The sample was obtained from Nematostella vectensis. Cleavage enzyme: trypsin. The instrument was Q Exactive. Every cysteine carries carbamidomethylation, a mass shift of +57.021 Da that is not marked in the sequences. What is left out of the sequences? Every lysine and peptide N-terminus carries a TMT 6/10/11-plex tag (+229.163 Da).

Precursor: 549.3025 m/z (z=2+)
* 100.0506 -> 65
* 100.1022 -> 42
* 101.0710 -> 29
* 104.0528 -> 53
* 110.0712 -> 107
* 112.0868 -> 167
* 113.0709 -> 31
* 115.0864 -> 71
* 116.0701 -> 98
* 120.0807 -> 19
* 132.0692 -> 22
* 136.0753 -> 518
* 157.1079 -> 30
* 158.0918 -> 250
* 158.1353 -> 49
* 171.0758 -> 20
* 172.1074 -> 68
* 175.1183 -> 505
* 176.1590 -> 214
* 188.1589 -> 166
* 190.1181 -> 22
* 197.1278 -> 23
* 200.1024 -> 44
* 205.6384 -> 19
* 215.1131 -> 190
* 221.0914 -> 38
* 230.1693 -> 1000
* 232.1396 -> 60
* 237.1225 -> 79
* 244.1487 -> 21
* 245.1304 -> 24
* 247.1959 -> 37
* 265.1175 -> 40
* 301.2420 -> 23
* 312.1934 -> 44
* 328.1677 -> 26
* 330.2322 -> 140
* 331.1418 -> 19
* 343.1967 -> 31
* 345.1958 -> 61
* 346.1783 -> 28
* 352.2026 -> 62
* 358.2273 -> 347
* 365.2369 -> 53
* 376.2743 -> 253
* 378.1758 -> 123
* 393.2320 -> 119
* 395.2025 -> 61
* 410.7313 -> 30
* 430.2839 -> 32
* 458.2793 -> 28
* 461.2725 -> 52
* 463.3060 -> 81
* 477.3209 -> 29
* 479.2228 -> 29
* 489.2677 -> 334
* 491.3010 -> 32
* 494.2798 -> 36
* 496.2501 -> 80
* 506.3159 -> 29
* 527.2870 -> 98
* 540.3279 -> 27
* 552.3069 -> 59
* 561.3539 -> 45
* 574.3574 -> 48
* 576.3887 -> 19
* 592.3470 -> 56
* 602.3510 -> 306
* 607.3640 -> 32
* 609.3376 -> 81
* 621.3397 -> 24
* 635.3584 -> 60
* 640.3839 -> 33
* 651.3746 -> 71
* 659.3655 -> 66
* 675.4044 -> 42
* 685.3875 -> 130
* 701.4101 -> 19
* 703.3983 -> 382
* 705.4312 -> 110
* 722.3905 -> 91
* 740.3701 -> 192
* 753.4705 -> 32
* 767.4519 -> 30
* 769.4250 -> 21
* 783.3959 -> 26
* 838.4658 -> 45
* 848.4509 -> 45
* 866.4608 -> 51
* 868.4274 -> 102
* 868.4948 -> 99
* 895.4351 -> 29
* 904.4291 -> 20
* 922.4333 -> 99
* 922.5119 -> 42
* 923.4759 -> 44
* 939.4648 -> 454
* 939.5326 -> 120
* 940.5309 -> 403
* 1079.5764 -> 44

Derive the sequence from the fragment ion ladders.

Precursor m/z 549.3025 at 2+ works out to 1096.590 Da neutral mass.

Series: y; read from: C-terminus; start: water plus a proton (19.018):
y1 175.1183: +156.1005 = R
y2 232.1396: +57.0213 = G
y3 395.2025: +163.0629 = Y
y4 496.2501: +101.0476 = T
y5 609.3376: +113.0875 = L/I
y6 740.3701: +131.0325 = M
Remainder from the last y ion to MH+: 357.23 = Q with the terminal +229.16

The b-ion series, read from the N-terminus, with a start of 1.007 (one proton):
b1 358.2273: +357.2200 = Q with the terminal +229.16
b2 489.2677: +131.0404 = M
b3 602.3510: +113.0833 = L/I
b4 703.3983: +101.0473 = T
b5 866.4608: +163.0625 = Y
b6 923.4759: +57.0151 = G
Last b -> MH+ - H2O (whole peptide): 156.11 = R

The match is QMLTYGR (calculated mass 1096.590 Da). The ladders do not distinguish L from I.

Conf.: very high, 99%
Assigned peaks: 101.0710 is imm. Q; 104.0528 is imm. M; 112.0868 is imm. R-NH3; 136.0753 is imm. Y; 157.1079 is y1-H2O; 158.0918 is y1-NH3; 175.1183 is y1; 215.1131 is y2-NH3; 221.0914 is int(YG); 230.1693 is tag ion; 232.1396 is y2; 237.1225 is int(TY-CO); 245.1304 is int(ML); 265.1175 is int(TY); 328.1677 is int(MLT-H2O); 330.2322 is a1; 346.1783 is int(MLT); 358.2273 is b1; 378.1758 is y3-NH3; 395.2025 is y3; 461.2725 is a2; 479.2228 is y4-NH3; 489.2677 is b2; 496.2501 is y4; 574.3574 is a3; 602.3510 is b3; 609.3376 is y5; 675.4044 is a4; 685.3875 is b4-H2O; 703.3983 is b4; 740.3701 is y6; 838.4658 is a5; 848.4509 is b5-H2O; 866.4608 is b5; 923.4759 is b6